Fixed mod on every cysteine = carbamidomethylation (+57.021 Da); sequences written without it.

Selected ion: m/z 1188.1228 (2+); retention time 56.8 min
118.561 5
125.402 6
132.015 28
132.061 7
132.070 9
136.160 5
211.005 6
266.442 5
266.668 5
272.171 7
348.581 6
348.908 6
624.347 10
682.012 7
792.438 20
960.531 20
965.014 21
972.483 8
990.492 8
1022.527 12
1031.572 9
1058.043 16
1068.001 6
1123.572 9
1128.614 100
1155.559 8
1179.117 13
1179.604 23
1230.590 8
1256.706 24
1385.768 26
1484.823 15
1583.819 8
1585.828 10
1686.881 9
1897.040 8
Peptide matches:
- FLADNQTTVEKPAPAPAPSPAPR (firm, 99%)
PTMs: none
Theoretical neutral mass: 2374.2281 Da
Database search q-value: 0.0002
Protein: Uridine 5'-monophosphate synthase (AXG93_977s1020, A0A176WBH2)
Position in protein: 195-217
Observed mass: 2374.231 Da
Interpreted peaks: 1128.614 [y12]; 1385.768 [y14]; 1256.706 [y13]; 1179.604 [prec-NH3++]; 965.014 [y19++]; 960.531 [y10]; 792.438 [y8]; 1058.043 [y21++]; 1484.823 [y15]; 1179.117 [prec-H2O++]; 1022.527 [y20++]; 624.347 [y6]; 1031.572 [y11]; 972.483 [b9-H2O]; 990.492 [b9]; 1583.819 [b15]; 1230.590 [b11-NH3]; 272.171 [y2]

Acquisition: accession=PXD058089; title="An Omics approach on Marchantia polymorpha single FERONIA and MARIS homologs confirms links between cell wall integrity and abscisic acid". Taxon: Marchantia polymorpha. Experimental condition: run type: fraction series; material: thallus with rhizoids; pooled conditions: Tak-1, Tak-2, Mpfer-1, Mpmri-1; extract: strong cation exchange fractionation; fraction: SCX fraction 7. Proteolysis: trypsin. Instrument and fragmentation method: Q Exactive Plus, HCD.